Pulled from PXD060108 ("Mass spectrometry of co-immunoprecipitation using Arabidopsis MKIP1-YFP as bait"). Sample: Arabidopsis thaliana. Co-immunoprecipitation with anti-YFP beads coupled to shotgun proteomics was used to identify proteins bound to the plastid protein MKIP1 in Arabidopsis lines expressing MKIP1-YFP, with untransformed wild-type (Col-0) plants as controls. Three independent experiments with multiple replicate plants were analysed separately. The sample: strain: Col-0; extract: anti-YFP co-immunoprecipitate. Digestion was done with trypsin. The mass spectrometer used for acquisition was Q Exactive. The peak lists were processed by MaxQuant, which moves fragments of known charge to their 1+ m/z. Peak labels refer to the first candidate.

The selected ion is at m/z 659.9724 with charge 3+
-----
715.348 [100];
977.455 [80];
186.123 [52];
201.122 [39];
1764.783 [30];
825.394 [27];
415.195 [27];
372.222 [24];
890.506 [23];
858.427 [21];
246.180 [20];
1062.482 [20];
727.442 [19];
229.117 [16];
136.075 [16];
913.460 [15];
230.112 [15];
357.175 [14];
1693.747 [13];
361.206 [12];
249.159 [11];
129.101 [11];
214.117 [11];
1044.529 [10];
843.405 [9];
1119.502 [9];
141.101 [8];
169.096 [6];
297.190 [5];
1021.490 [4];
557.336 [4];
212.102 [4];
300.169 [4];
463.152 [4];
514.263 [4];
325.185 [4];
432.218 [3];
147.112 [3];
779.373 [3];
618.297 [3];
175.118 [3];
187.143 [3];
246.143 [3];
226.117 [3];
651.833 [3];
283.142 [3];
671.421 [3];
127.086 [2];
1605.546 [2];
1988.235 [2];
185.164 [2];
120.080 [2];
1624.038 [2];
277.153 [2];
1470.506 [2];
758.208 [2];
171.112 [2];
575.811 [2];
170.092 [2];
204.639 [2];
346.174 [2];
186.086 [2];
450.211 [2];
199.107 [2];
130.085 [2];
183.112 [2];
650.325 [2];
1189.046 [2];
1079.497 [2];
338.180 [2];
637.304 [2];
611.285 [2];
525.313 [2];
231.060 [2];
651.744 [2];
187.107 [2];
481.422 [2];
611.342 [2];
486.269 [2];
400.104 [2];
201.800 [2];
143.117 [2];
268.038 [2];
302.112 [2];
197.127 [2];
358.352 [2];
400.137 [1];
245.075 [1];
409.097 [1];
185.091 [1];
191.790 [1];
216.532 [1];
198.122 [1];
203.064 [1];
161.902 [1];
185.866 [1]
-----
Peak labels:
147.11 → y1 +K
372.22 → y3 +PQ
557.34 → y5 +GK
727.44 → y7 +GL
890.51 → y8 +Y
1693.75 → y15
1764.78 → y16 +A
214.12 → b2 +NV
129.10 → y1-H2O
130.09 → y1-NH3
186.12 → a2
136.08 → imm. Y
Proposed peptide: NVADDDDDEVYGLGKPQK
Estimated confidence: 90%
Molecular formula: C83H128N22O34; Calculated monoisotopic mass: 1976.8963 Da; Explained intensity: 25%; Backbone bonds with an ion: 7 of 17